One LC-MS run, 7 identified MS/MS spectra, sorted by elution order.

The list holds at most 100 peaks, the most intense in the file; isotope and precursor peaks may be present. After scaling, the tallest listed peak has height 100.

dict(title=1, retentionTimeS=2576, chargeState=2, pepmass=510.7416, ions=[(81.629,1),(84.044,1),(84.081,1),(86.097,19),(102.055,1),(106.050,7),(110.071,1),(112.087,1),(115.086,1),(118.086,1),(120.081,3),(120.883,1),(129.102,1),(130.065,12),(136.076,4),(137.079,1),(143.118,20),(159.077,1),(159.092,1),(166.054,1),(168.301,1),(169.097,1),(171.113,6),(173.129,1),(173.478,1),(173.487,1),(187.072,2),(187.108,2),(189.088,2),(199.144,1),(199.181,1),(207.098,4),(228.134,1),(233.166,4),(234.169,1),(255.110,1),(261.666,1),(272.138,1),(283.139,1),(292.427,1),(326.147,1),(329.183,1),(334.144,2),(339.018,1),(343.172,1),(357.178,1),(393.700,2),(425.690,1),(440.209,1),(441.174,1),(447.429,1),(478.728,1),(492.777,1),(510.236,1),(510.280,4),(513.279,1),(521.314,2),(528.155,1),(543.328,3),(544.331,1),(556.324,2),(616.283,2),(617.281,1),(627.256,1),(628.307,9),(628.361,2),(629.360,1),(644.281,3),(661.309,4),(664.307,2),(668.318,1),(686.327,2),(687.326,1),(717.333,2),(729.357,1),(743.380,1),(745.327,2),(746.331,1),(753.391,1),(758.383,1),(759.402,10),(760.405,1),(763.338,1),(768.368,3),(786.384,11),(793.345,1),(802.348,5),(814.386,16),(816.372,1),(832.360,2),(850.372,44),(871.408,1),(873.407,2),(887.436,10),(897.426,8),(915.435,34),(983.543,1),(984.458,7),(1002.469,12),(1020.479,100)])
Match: GLGERDWTS (99%)
Modifications: none; Calculated monoisotopic mass: 1019.4672 Da; Precursor error: +1.4 ppm; Bond coverage: 7 of 8
Ions assigned: 106.050 (y1 +S); 207.098 (y2 +T); 664.307 (y5 +RDW); 793.345 (y6 +E); 850.372 (y7 +G); 425.690 (y7²⁺); 171.113 (b2 +GL); 228.134 (b3 +G); 357.178 (b4 +E); 513.279 (b5 +R); 628.307 (b6 +D); 814.386 (b7 +W); 915.435 (b8 +T); 189.088 (y2-H2O); 832.360 (y7-H2O); 897.426 (b8-H2O); 143.118 (a2); 329.183 (a4); 887.436 (a8); 1020.479 (prec); 159.077 (internal GE-CO); 187.072 (internal GE); 272.138 (internal RD); 343.172 (internal GER); 84.044 (immonium E-H2O); 86.097 (immonium L/I); 102.055 (immonium E); 112.087 (immonium R-NH3); 159.092 (immonium W)

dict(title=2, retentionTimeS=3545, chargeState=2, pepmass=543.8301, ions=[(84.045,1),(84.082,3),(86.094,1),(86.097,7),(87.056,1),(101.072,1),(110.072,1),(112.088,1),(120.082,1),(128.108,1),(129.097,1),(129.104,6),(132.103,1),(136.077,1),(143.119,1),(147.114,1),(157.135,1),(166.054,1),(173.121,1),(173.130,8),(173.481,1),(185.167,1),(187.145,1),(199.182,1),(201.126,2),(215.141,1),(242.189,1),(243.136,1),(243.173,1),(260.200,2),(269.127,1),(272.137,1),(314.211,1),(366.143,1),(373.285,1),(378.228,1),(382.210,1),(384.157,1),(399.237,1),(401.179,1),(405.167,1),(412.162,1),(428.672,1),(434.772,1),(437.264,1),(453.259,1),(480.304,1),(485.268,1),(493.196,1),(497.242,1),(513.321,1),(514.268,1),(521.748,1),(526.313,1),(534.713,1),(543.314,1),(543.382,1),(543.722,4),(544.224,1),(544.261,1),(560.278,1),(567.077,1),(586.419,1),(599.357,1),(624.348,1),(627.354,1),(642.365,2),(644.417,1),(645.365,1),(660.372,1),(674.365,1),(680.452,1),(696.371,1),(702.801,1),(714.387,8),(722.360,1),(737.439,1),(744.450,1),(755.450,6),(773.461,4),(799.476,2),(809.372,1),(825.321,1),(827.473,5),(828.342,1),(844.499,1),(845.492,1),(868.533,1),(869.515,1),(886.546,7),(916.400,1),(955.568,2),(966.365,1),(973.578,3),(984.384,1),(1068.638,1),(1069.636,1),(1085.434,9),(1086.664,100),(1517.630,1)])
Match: SLIERDLKL (98%)
Modifications: none; Calculated monoisotopic mass: 1085.6445 Da; Precursor error: +1.1 ppm; Bond coverage: 7 of 8
Ions assigned: 132.103 (y1 +L); 260.200 (y2 +K); 373.285 (y3 +L); 644.417 (y5 +RD); 773.461 (y6 +E); 886.546 (y7 +I); 201.126 (b2 +SL); 314.211 (b3 +I); 599.357 (b5 +ER); 714.387 (b6 +D); 827.473 (b7 +L); 955.568 (b8 +K); 242.189 (y2-H2O); 243.173 (y2-NH3); 755.450 (y6-H2O); 378.228 (y6-H2O²⁺); 868.533 (y7-H2O); 869.515 (y7-NH3); 434.772 (y7-H2O²⁺); 696.371 (b6-H2O); 173.130 (a2); 799.476 (a7); 1086.664 (prec); 399.237 (internal IER); 513.321 (internal RDLK); 514.268 (internal IERD); 84.045 (immonium E-H2O); 84.082 (immonium K-NH3); 86.097 (immonium L/I); 112.088 (immonium R-NH3)

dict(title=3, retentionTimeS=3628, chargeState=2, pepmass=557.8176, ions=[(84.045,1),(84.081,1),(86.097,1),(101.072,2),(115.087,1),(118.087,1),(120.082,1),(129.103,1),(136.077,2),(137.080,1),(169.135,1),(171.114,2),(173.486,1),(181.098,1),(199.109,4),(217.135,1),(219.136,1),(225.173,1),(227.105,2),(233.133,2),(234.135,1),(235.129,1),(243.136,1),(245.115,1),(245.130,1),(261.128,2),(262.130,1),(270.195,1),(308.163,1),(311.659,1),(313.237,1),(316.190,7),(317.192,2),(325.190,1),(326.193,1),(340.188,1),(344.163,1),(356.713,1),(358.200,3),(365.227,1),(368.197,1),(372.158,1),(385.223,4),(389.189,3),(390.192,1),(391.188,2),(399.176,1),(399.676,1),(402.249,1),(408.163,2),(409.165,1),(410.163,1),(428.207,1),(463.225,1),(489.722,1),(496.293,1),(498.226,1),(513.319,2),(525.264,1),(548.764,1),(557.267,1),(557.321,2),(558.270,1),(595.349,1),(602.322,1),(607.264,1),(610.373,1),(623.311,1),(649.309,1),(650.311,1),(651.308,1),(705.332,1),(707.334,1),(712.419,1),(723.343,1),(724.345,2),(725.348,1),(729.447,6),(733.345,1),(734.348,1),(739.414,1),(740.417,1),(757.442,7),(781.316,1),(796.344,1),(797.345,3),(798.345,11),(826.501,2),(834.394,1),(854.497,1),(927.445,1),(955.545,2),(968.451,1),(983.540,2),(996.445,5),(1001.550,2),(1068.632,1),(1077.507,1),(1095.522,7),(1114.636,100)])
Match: RLDKPFPEL (90%)
Modifications: none; Calculated monoisotopic mass: 1113.6182 Da; Precursor error: +2.2 ppm; Bond coverage: 7 of 8
Ions assigned: 358.200 (y3 +PEL); 602.322 (y5 +PF); 270.195 (b2 +RL); 385.223 (b3 +D); 513.319 (b4 +K); 610.373 (b5 +P); 757.442 (b6 +F); 854.497 (b7 +P); 983.540 (b8 +E); 243.136 (y2-H2O); 340.188 (y3-H2O); 368.197 (b3-NH3); 496.293 (b4-NH3); 729.447 (a6); 826.501 (a7); 955.545 (a8); 1114.636 (prec); 84.045 (immonium E-H2O); 84.081 (immonium K-NH3); 86.097 (immonium L/I); 120.082 (immonium F)

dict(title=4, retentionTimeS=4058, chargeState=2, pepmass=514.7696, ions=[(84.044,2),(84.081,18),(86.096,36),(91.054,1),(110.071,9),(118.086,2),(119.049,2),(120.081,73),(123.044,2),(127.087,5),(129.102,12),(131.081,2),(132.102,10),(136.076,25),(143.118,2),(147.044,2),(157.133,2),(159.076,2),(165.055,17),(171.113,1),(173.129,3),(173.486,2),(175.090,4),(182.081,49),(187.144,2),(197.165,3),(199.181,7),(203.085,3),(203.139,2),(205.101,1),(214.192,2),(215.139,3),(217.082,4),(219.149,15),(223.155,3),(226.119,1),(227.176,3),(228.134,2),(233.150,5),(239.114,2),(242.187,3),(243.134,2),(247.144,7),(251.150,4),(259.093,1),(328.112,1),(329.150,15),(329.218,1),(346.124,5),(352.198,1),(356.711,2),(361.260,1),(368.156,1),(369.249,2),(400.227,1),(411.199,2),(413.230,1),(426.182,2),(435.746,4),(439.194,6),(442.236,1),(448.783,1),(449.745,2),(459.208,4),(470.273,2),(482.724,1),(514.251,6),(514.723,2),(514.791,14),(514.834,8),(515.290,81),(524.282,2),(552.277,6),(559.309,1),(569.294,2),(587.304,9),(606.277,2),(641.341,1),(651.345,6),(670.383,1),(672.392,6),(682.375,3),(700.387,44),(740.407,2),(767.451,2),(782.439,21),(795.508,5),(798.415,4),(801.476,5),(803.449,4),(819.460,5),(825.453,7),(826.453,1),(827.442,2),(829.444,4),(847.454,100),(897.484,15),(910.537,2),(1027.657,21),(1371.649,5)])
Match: KLSEELFY (98%)
Modifications: none; Calculated monoisotopic mass: 1027.5226 Da; Precursor error: +2.0 ppm; Bond coverage: 5 of 7
Ions assigned: 182.081 (y1 +Y); 329.150 (y2 +F); 442.236 (y3 +L); 242.187 (b2 +KL); 329.218 (b3 +S); 587.304 (b5 +EE); 700.387 (b6 +L); 847.454 (b7 +F); 569.294 (b5-H2O); 682.375 (b6-H2O); 829.444 (b7-H2O); 214.192 (a2); 559.309 (a5); 672.392 (a6); 819.460 (a7); 215.139 (internal EL-CO); 217.082 (internal SE); 243.134 (internal EL); 259.093 (internal EE); 328.112 (internal SEE-H2O); 346.124 (internal SEE); 459.208 (internal LSEE); 84.044 (immonium E-H2O); 84.081 (immonium K-NH3); 86.096 (immonium L/I); 120.081 (immonium F); 136.076 (immonium Y)

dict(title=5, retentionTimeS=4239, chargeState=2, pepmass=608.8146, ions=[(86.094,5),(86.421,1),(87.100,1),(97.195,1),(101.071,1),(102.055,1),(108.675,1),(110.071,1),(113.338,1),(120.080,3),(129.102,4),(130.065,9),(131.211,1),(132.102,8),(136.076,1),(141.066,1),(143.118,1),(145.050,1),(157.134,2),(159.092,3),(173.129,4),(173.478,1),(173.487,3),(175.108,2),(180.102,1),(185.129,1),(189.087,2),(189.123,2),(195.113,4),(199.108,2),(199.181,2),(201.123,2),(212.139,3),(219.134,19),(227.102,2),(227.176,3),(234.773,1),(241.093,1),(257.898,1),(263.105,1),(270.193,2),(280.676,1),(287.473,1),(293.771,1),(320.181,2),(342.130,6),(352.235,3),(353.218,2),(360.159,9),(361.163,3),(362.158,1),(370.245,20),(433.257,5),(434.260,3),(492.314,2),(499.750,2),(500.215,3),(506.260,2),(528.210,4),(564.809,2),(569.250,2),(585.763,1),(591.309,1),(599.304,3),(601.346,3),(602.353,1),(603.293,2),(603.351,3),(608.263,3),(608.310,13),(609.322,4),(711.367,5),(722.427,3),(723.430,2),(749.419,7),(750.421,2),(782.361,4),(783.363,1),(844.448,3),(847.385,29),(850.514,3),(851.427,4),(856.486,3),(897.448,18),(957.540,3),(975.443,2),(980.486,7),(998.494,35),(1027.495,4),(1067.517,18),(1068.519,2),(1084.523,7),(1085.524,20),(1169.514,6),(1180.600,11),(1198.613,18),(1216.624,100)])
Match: KLQPEDWTSL (99%)
Modifications: none; Calculated monoisotopic mass: 1215.6136 Da; Precursor error: +0.9 ppm; Bond coverage: 6 of 9
Ions assigned: 132.102 (y1 +L); 219.134 (y2 +S); 320.181 (y3 +T); 506.260 (y4 +W); 847.385 (y7 +PED); 975.443 (y8 +Q); 370.245 (b3 +KLQ); 711.367 (b6 +PED); 897.448 (b7 +W); 998.494 (b8 +T); 499.750 (b8²⁺); 1085.524 (b9 +S); 201.123 (y2-H2O); 352.235 (b3-H2O); 353.218 (b3-NH3); 980.486 (b8-H2O); 1067.517 (b9-H2O); 1216.624 (prec); 189.087 (internal TS); 199.108 (internal PE-CO); 227.102 (internal PE); 342.130 (internal PED); 528.210 (internal PEDW); 101.071 (immonium Q); 102.055 (immonium E); 159.092 (immonium W); 1068.519 (b9-H2O isotope)

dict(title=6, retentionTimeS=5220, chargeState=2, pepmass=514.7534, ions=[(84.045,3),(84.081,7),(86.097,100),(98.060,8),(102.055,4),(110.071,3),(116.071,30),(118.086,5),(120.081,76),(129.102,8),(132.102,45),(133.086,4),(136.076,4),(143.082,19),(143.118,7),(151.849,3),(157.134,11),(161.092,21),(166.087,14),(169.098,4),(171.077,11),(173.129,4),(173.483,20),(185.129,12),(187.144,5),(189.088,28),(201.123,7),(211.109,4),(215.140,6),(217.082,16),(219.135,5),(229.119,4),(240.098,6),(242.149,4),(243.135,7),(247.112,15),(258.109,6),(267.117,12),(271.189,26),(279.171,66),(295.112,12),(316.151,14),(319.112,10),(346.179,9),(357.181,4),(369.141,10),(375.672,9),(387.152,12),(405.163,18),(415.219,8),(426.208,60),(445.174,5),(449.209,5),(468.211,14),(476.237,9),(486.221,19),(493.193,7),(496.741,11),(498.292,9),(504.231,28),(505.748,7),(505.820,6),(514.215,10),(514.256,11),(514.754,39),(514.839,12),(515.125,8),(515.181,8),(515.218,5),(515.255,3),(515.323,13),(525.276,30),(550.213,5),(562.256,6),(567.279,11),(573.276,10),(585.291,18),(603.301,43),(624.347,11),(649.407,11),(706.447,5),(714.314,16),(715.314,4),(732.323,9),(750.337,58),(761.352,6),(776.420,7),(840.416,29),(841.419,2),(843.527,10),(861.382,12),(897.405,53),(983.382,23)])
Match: STSEVVM[+15.9949]FL (99%)
Modifications: oxidation on M7; Calculated monoisotopic mass: 1027.4896 Da; Precursor error: +2.6 ppm; Bond coverage: 6 of 8
Ions assigned: 132.102 (y1 +L); 279.171 (y2 +F); 426.208 (y3 +M[+15.9949]); 525.276 (y4 +V); 624.347 (y5 +V); 840.416 (y7 +SE); 189.088 (b2 +ST); 405.163 (b4 +SE); 504.231 (b5 +V); 603.301 (b6 +V); 750.337 (b7 +M[+15.9949]); 897.405 (b8 +F); 776.420 (y7-CH4SO); 171.077 (b2-H2O); 258.109 (b3-H2O); 387.152 (b4-H2O); 486.221 (b5-H2O); 585.291 (b6-H2O); 732.323 (b7-H2O); 161.092 (a2); 476.237 (a5); 505.748 (prec-H2O²⁺); 514.754 (prec²⁺); 201.123 (internal EV-CO); 211.109 (internal EV-H2O); 217.082 (internal SE); 229.119 (internal EV); 247.112 (internal VM[+15.9949]); 267.117 (internal M[+15.9949]F-CO); 295.112 (internal M[+15.9949]F); 316.151 (internal SEV); 346.179 (internal VVM[+15.9949]); 415.219 (internal SEVV); 84.045 (immonium E-H2O); 86.097 (immonium L/I); 102.055 (immonium E); 120.081 (immonium F); 841.419 (y7 isotope)

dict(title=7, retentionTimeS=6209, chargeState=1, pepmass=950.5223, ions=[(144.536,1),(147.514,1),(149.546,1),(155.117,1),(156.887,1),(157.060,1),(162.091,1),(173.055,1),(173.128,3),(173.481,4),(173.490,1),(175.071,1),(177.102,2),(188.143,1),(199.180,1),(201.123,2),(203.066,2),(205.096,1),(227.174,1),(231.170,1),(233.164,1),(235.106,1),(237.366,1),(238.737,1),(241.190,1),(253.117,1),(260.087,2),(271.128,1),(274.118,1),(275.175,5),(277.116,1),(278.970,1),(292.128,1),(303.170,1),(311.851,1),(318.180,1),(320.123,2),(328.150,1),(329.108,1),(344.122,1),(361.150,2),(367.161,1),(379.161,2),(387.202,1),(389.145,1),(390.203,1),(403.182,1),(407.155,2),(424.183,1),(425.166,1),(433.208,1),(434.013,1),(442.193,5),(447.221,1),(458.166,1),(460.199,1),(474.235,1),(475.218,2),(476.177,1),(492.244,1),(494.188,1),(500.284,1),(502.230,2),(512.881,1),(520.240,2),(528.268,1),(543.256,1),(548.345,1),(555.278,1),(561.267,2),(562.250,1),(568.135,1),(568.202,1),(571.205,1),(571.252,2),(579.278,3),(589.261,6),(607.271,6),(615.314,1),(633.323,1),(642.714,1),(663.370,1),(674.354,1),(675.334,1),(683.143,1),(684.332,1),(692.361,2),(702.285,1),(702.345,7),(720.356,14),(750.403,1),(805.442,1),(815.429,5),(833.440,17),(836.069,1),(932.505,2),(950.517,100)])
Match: SLSDGFIIV (99%)
Modifications: none; Calculated monoisotopic mass: 949.5120 Da; Precursor error: +3.1 ppm; Bond coverage: 7 of 8
Ions assigned: 231.170 (y2 +IV); 548.345 (y5 +GFI); 663.370 (y6 +D); 750.403 (y7 +S); 201.123 (b2 +SL); 403.182 (b4 +SD); 460.199 (b5 +G); 607.271 (b6 +F); 720.356 (b7 +I); 833.440 (b8 +I); 442.193 (b5-H2O); 589.261 (b6-H2O); 702.345 (b7-H2O); 815.429 (b8-H2O); 173.128 (a2); 579.278 (a6); 692.361 (a7); 805.442 (a8); 932.505 (prec-H2O); 950.517 (prec); 173.055 (internal DG); 175.071 (internal SD-CO); 177.102 (internal GF-CO); 199.180 (internal II-CO); 203.066 (internal SD); 205.096 (internal GF); 227.174 (internal II); 260.087 (internal SDG); 318.180 (internal GFI); 320.123 (internal DGF); 407.155 (internal SDGF); 433.208 (internal DGFI)

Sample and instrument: In terms of species, the sample is from Homo sapiens. Recorded for this sample: run type: fraction series; strain: SK-N-MC expressing HLA-A*02:01; material: cells; health: Ewing sarcoma; treatment: untreated; extract: HLA class I peptides (bb7.2 immunoprecipitation); fraction: 4. Enzyme field: none; sample not digested. Instrument: Orbitrap Fusion.